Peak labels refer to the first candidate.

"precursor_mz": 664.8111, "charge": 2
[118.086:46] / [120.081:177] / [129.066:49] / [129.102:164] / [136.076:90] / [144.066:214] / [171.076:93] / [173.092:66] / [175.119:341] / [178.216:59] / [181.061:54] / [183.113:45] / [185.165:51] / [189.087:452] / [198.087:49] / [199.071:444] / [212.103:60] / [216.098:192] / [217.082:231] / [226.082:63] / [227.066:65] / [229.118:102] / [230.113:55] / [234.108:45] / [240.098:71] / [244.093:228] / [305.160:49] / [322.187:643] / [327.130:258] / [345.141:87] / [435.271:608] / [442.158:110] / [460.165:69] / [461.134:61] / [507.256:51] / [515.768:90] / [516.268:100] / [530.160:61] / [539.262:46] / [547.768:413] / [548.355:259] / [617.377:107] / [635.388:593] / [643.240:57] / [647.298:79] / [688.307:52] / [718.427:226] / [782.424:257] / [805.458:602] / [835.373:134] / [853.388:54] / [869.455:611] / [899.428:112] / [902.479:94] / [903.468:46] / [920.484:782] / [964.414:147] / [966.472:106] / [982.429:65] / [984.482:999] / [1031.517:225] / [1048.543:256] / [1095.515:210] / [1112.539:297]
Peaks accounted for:
175.119: y1
322.187: y2
435.271: y3
548.355: y4
635.388: y5
782.424: y6
869.455: y7
984.482: y8
1112.539: y9
217.082: b2
345.141: b3
460.165: b4
305.160: y2-NH3
617.377: y5-H2O
718.427: y6-CH4SO
805.458: y7-CH4SO
920.484: y8-CH4SO
966.472: y8-H2O
1048.543: y9-CH4SO
1095.515: y9-NH3
547.768: y9-H2O++
199.071: b2-H2O
327.130: b3-H2O
442.158: b4-H2O
189.087: a2
212.103: internal-TQ-H2O
216.098: internal-QD-CO
230.113: internal-TQ
244.093: internal-QD
120.081: imm. F
Candidate sequences:
  DTQDSM[Oxidation]SLLFR	99%
PTMs: oxidation on M6 | Molecular formula: C55H89N15O21S | Error: -0.1 ppm | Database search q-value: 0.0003 | Protein: Mediator of RNA polymerase II transcription subunit 16 (MED16, Q9Y2X0) | Position in protein: 681-691

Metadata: Sample species: Homo sapiens. Recorded for this sample: extract: HLA-I bound peptides (immunoprecipitation). Note that the peptides were measured with no protease digestion. Fragmentation: HCD; instrument: Orbitrap Fusion Lumos.